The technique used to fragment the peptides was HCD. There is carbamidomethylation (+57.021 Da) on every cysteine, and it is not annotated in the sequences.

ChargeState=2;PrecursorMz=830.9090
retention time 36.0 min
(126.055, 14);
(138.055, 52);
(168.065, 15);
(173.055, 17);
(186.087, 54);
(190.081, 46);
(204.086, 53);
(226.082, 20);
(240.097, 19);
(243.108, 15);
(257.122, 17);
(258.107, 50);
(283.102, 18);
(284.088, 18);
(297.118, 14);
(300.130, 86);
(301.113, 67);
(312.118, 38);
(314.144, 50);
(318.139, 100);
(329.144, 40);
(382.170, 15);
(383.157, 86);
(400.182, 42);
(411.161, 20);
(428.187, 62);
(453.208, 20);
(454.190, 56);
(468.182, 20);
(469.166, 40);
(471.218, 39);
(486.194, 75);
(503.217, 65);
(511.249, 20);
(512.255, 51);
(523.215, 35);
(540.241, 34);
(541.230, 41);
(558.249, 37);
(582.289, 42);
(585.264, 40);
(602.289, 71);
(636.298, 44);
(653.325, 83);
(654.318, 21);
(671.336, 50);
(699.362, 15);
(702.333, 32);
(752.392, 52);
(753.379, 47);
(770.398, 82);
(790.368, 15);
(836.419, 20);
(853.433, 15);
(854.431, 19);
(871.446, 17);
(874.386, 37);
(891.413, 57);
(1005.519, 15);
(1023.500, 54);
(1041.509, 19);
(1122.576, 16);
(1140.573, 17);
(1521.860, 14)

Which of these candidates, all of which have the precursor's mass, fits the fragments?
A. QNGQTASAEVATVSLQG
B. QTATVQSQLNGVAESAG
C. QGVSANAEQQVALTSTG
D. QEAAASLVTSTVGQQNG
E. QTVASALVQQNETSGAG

Option D: QEAAASLVTSTVGQQNG. Ion types: b and y; matched: 3 for A, 0 for B, 1 for C, 14 for D and 0 for E.

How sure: confident
Assigned peaks:
173.055: y2-NH3
186.087: GQ internal
190.081: y2
240.097: b2-H2O
243.108: QN internal
257.122: QQ internal
258.107: b2
300.130: y3-H2O
301.113: y3-NH3
312.118: b3-NH3
314.144: GQQ internal
318.139: y3
329.144: b3
382.170: b4-H2O
383.157: b4-NH3
400.182: b4
428.187: y4-H2O
453.208: b5-H2O
454.190: b5-NH3
471.218: b5
486.194: y5-NH3
503.217: y5
540.241: b6-H2O
558.249: b6
585.264: y6-NH3
602.289: y6
653.325: b7-H2O
671.336: b7
752.392: b8-H2O
753.379: b8-NH3
770.398: b8
790.368: y8
853.433: b9-H2O
854.431: b9-NH3
871.446: b9
874.386: y9-NH3
891.413: y9
1041.509: b11-H2O
1140.573: b12-H2O